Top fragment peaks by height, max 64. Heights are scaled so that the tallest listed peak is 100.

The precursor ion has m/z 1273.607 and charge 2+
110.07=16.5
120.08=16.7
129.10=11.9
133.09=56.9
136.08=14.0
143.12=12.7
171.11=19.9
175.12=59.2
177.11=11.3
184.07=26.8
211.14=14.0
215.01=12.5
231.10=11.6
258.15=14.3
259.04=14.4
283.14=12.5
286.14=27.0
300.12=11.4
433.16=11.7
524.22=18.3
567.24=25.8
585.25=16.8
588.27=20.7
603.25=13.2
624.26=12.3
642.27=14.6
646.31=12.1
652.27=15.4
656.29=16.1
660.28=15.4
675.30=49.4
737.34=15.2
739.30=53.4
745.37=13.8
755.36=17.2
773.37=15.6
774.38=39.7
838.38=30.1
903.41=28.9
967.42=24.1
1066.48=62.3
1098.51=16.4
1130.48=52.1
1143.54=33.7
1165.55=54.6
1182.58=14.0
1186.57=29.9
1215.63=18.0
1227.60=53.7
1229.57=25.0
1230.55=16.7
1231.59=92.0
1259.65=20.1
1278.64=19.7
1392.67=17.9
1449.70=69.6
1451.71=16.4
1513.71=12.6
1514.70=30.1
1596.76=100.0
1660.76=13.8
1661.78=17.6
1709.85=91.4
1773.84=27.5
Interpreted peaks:
120.08: immonium F
136.08: immonium Y
143.12: a2
171.11: b2
175.12: y1
258.15: b3
286.14: int. N[Deamidated]GI
433.16: int. STEN[Deamidated]
524.22: y4
585.25: b6-H2O
588.27: y6-CH4SO
603.25: b6
642.27: b7-H2O
652.27: y6
660.28: b7
675.30: y7-CH4SO
739.30: y7
745.37: a8
755.36: b8-H2O
773.37: b8
774.38: y8-CH4SO
838.38: y8
903.41: y9-CH4SO
967.42: y9
1066.48: y10-CH4SO
1130.48: y10
1165.55: y11-CH4SO
1186.57: b12-H2O
1278.64: y12-CH4SO
1392.67: y13-CH4SO
1449.70: y14-CH4SO
1513.71: y14
1596.76: y15-CH4SO
1660.76: y15
1709.85: y16-CH4SO
1773.84: y16
Putative IDs: {"VASTEN[Deamidated]GIIFGNIVYEVSGASM[Oxidation]DR": 0.95}
Theoretical neutral mass: 2545.2006 Da
Intensity explained: 64%
Bond coverage: 14 of 23
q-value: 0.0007
Observed mass: 2545.199 Da
Order not fixed by the main ion series: V1-A2, T4-N6, G11-V14, G19-A20, S21-D23

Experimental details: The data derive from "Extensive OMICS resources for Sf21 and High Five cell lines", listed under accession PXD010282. Species listed for the study: Spodoptera frugiperda and Trichoplusia ni. The sample: strain: Sf21; material: cells; extract: tryptic peptides, high pH reversed-phase prefractionated; method: MaxQuant Andromeda peak list, HCD FTMS. Digestion enzyme: trypsin. Processing: isotope clusters collapsed and converted to charge 1; other peaks left as measured.